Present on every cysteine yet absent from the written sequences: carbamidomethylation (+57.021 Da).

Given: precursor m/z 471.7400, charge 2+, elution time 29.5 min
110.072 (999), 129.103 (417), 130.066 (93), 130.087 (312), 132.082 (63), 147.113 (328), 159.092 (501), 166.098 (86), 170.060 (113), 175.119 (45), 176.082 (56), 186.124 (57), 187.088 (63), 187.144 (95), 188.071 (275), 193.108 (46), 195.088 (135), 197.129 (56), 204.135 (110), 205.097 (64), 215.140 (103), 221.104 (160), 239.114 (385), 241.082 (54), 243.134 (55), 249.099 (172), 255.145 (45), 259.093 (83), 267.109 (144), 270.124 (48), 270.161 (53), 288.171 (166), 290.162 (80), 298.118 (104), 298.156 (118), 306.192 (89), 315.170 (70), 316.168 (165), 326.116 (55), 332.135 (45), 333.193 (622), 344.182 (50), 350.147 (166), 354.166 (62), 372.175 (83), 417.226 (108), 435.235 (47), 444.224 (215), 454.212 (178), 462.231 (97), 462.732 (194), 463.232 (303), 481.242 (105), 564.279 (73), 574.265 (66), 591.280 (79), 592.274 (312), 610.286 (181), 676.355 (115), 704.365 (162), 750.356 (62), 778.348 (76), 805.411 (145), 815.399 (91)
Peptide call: HTIEEWK
Conf.: 0.99
Monoisotopic mass: 941.4607 Da
Precursor error: +5.1 ppm
Cleavages seen: 6 of 6
Order not fixed by the main ion series: none
Annotation: y1 = 147.11, y2 = 333.19, y3 = 462.23, y4 = 591.28, y5 = 704.37, y6 = 805.41, b2 = 239.11, b4 = 481.24, b5 = 610.29, y1-18 = 129.10, y1-17 = 130.09, y2-17 = 316.17, y3-18 = 444.22, b2-18 = 221.10, b5-18 = 592.27, b6-18 = 778.35, parent-18(2+) = 462.73, int(TI-28) = 187.14, int(TI-18) = 197.13, int(TI) = 215.14, int(EE-18) = 241.08, int(IE) = 243.13, int(EE) = 259.09, int(TIE) = 344.18, int(IEE-18) = 354.17, int(IEE) = 372.18, H immonium = 110.07, W immonium = 159.09

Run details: The sample analysed here came from Homo sapiens. Fragmentation = HCD.